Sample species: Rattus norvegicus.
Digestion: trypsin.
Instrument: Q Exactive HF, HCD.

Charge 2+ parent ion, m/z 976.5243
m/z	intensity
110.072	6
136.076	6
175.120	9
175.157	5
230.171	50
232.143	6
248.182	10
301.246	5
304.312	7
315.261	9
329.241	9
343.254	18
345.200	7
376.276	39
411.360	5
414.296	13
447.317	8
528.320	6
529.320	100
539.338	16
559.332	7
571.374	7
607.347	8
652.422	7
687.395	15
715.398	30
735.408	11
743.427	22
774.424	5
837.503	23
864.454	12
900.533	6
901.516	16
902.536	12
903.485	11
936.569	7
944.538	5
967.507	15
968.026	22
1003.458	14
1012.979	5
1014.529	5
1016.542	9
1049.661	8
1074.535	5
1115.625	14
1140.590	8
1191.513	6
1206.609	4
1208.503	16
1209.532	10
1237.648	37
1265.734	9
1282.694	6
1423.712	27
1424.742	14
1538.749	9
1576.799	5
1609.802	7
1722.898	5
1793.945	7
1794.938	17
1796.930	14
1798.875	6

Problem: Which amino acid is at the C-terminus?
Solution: Lysine, i.e. K.

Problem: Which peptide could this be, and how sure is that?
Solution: (+229.16)-LADWPYIEQC(+57.02)AK(+229.16)
P(correct): 0.99
Also possible: none

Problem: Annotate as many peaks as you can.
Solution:
- imm(Y), 136.076
- cleaved tag, 230.171
- a1, 315.261
- b1, 343.254
- y1, 376.276
- b2, 414.296
- y2, 447.317
- b3, 529.320
- y3, 607.347
- b4, 715.398
- y4, 735.408
- y5, 864.454
- precursor-H2O++, 967.507
- precursor-NH3++, 968.026
- y7, 1140.590
- y8, 1237.648
- y9, 1423.712
- y10, 1538.749
- y11, 1609.802

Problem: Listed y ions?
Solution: y1, y2, y3, y4, y5, y7, y8, y9, y10 and y11.

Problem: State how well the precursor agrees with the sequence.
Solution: Theoretical m/z 976.5212; mass error +3.1 ppm.